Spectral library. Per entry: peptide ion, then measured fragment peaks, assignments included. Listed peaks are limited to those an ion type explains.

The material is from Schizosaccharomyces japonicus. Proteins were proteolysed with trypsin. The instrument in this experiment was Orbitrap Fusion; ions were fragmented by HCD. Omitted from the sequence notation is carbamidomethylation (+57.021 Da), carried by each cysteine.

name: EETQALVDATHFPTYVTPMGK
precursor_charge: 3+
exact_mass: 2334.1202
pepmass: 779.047
m_z: [1278.624,1277.629,1140.573,1039.026,1030.512,993.505,988.492,979.989,979.495,976.474,924.973,924.470,896.453,889.454,888.951,832.912,832.410,795.402,783.379,782.875,773.373,725.362,690.351,689.849,654.314,639.820,639.319,632.343,559.235,541.226,533.277,497.260,470.187,432.227,425.177,359.154,342.130,341.145,301.151,259.092,241.081,231.097,230.113,212.102,204.132,110.071]
y: [0.063,0.059,0.229,0.163,0.053,0.718,0.112,0.189,0.036,0.035,1.000,0.620,0.045,0.845,0.586,0.812,0.577,0.042,0.509,0.368,0.042,0.114,0.052,0.036,0.110,0.073,0.048,0.040,0.092,0.445,0.150,0.036,0.196,0.513,0.058,0.061,0.141,0.115,0.087,0.155,0.098,0.137,0.172,0.031,0.035,0.037]
ann: ["y11 M+1","y11","y10","y19^2+","y19-17^2+","y9","y18^2+","y18-17^2+","y18-18^2+","y9-17","y17^2+ M+1","y17^2+","y8","y16^2+ M+1","y16^2+","y15^2+ M+1","y15^2+","y7","y14^2+ M+1","y14^2+","precursor-17^3+","y13^2+","y12^2+ M+1","y12^2+","b6-18","y11^2+ M+1","y11^2+","y6","b5","b5-18","y5","y9^2+","b4-18","y4","int. DATH","int. ETQ","b3-18","int. ETQ-18","int. TQA","b2","b2-18","a2","int. TQ","int. TQ-18","y2","immonium H"]
Match confidence: near certain, 99%

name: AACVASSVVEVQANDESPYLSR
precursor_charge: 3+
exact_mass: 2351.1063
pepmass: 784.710
m_z: [1262.564,1151.531,1080.492,974.456,966.449,956.443,948.447,851.425,845.417,827.403,746.353,728.337,722.381,635.350,629.275,473.216,445.224,402.180,375.235,303.112,262.151,133.042]
y: [0.183,1.000,0.973,0.440,0.526,0.099,0.090,0.500,0.240,0.106,0.151,0.318,0.687,0.850,0.127,0.194,0.097,0.159,0.176,0.336,0.153,0.124]
ann: ["y11-17","y10","y9","b10","y8","b10-18","y8-18","y7","b9","b9-18","b8","b8-18","y6","y5","b7-18","b5","a5","b4","y3","b3","y2","immonium C(cam)"]
Match confidence: near certain, 99%